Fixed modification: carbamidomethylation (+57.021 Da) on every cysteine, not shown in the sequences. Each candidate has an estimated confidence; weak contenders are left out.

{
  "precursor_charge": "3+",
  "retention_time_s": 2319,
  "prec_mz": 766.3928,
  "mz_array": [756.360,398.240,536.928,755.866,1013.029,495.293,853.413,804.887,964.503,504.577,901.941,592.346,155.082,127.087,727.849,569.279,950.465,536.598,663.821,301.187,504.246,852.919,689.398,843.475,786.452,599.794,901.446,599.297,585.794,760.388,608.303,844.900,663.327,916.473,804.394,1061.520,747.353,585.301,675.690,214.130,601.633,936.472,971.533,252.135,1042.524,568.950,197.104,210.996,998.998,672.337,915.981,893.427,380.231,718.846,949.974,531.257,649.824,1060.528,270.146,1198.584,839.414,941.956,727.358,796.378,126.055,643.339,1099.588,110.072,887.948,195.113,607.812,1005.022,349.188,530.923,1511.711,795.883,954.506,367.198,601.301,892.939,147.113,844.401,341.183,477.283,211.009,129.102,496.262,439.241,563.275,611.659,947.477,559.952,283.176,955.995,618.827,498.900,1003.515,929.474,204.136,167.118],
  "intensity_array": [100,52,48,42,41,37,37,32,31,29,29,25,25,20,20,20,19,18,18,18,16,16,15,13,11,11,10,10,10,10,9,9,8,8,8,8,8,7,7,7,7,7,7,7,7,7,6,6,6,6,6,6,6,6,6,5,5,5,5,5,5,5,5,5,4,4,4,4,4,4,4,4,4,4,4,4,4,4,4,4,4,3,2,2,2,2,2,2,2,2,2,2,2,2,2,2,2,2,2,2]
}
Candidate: GRPQGPPQ[+0.9840]QGGHQQGPPPPPPGK
How sure: low
Alternative assignments: GRPQGPPQQ[+0.9840]GGHQQGPPPPPPGK [low]
The fragments leave the site open.
Protein: Salivary acidic proline-rich phosphoprotein 1/2 (PRH1, P02810); Neutral mass: 2296.157 Da
Peak labels (first sequence):
b15²⁺	756.360
y4	398.240
y5	495.293
b17²⁺	853.413
b16²⁺	804.887
b18²⁺	901.941
y6	592.346
int GP	155.082
int GP-CO	127.087
b14²⁺	727.849
b19²⁺	950.465
b13²⁺	663.821
y3	301.187
y17²⁺	852.919
y7	689.398
y9	843.475
y8	786.452
b12²⁺	599.794
y18²⁺	901.446
p-H2O³⁺	760.388
b17-NH3²⁺	844.900
y16²⁺	804.394
b11	1061.520
b15-H2O²⁺	747.353
b2	214.130
y10	971.533
int GPP	252.135
y21²⁺	1042.524
b2-NH3	197.104
b20²⁺	998.998
b18-NH3²⁺	893.427
y4-H2O	380.231
b14-H2O²⁺	718.846
b11²⁺	531.257
b12	1198.584
b19-NH3²⁺	941.956
b16-NH3²⁺	796.378
y11	1099.588
H immonium	110.072
int PP	195.113
int GPPP	349.188
b15	1511.711
b16-H2O²⁺	795.883
y10-NH3	954.506
b18-H2O²⁺	892.939
y1	147.113
b17-H2O²⁺	844.401
y1-H2O	129.102
b5	496.262
b4	439.241
b9	947.477
y3-H2O	283.176
y12²⁺	618.827
y2	204.136
int PP-CO	167.118

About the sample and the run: The sample comes from Homo sapiens. Conditions of this sample: material: stimulated saliva; extract: LysC and trypsin digest; method: nano-LC C18 reversed phase, Q Exactive HF, top12 DDA HCD. The proteins underwent trypsin digestion. Ions fragmented via HCD.